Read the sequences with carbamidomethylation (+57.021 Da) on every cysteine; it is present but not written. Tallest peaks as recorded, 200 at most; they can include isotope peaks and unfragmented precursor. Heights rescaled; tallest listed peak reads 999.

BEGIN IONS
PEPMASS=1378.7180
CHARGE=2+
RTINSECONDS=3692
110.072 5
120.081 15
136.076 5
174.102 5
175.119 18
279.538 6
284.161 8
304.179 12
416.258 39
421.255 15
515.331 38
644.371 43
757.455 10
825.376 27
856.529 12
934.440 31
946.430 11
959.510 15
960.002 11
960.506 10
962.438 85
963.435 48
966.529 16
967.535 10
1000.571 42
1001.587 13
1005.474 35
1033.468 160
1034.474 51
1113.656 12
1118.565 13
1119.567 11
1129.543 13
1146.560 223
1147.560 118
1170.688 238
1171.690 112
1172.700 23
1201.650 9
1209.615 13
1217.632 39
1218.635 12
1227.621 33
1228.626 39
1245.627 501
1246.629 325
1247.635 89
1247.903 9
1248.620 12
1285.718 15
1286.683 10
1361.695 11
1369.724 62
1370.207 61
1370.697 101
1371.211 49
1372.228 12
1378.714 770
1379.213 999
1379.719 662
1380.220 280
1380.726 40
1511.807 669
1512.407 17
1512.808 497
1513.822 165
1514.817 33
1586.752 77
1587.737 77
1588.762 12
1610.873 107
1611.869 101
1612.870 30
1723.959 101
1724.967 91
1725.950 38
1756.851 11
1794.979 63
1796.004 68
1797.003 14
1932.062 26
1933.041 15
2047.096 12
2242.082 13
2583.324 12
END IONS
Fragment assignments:
| m/z | ion |
|---|---|
| 175.12 | y1 +R |
| 416.26 | y3 +LQ |
| 515.33 | y4 +V |
| 644.37 | y5 +E |
| 757.46 | y6 +I |
| 856.53 | y7 +V |
| 1000.57 | y9 +GS |
| 1113.66 | y10 +I |
| 1170.69 | y11 +G |
| 1285.72 | y12 +D |
| 1511.81 | y14 +PE |
| 1610.87 | y15 +V |
| 1723.96 | y16 +L |
| 1794.98 | y17 +A |
| 1932.06 | y18 +H |
| 966.53 | y18^2 |
| 2047.10 | y19 +D |
| 825.38 | b7 |
| 962.44 | b8 +H |
| 1033.47 | b9 +A |
| 1146.56 | b10 +L |
| 1245.63 | b11 +V |
| 1586.75 | b14 +PED |
| 1756.85 | b16 +GI |
| 2242.08 | b21 |
| 1227.62 | b23^2 +VL |
| 284.16 | b3-18 |
| 1129.54 | b10-17 |
| 934.44 | a8 |
| 1005.47 | a9 |
| 1118.57 | a10 |
| 1217.63 | a11 |
| 1369.72 | prec-18^2 |
| 1370.21 | prec-17^2 |
| 1378.71 | prec^2 |
| 421.26 | int. HALV |
| 110.07 | immonium H |
| 120.08 | immonium F |
| 963.44 | b8 isotope |
| 1034.47 | b9 isotope |
| 1119.57 | a10 isotope |
| 1147.56 | b10 isotope |
| 1171.69 | y11 isotope |
| 1172.70 | y11 2nd isotope |
| 1218.64 | a11 isotope |
| 1246.63 | b11 isotope |
| 1247.64 | b11 2nd isotope |
| 1370.70 | prec-17^2 isotope |
| 1379.21 | prec^2 isotope |
| 1379.72 | prec^2 2nd isotope |
| 1380.22 | prec^2 3rd isotope |
| 1512.81 | y14 isotope |
| 1513.82 | y14 2nd isotope |
| 1514.82 | y14 3rd isotope |
| 1611.87 | y15 isotope |
| 1612.87 | y15 2nd isotope |
| 1724.97 | y16 isotope |
Assignment: ISTFNFDHALVPEDGIGSVIEVLQR, high
Mods: none | Elemental formula: C124H194N32O39 | Calculated monoisotopic mass: 2755.4181 Da | Intensity explained: 93% | Bond coverage: 17 of 24 | Organism: Homo sapiens

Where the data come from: Species sampled: Homo sapiens. For these spectra the fragmentation method was HCD.